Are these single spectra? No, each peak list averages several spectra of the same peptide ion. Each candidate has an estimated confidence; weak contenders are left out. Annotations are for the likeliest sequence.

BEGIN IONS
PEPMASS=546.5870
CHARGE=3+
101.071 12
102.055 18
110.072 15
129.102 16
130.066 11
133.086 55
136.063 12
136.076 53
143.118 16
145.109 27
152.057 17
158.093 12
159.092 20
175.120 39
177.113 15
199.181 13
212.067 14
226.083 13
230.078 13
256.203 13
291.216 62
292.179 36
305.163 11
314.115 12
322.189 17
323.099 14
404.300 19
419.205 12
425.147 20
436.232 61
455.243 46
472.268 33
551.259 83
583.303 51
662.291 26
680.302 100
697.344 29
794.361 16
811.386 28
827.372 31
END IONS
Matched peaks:
101.071: immonium Q
102.055: immonium E
136.076: immonium Y
145.109: whole tag
158.093: y1-NH3
175.120: y1
230.078: DN internal
292.179: b1
305.163: y2-NH3
322.189: y2
419.205: y3-NH3
436.232: y3
455.243: b2
551.259: y4
583.303: b3
662.291: y5-H2O
680.302: y5
697.344: b4
794.361: b5-NH3
811.386: b5
827.372: y6
What it could be: {"[iTRAQ4plex]-FYQNNFEDNFR": "almost certain"}
Chemical formula: C72[13C]3H100N19[15N]O22; Theoretical neutral mass: 1636.7392 Da; Share of listed intensity explained: 65%; Bonds covered: 10 of 10

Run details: Biological source: Plasmodium falciparum. Precursor fragmentation: HCD.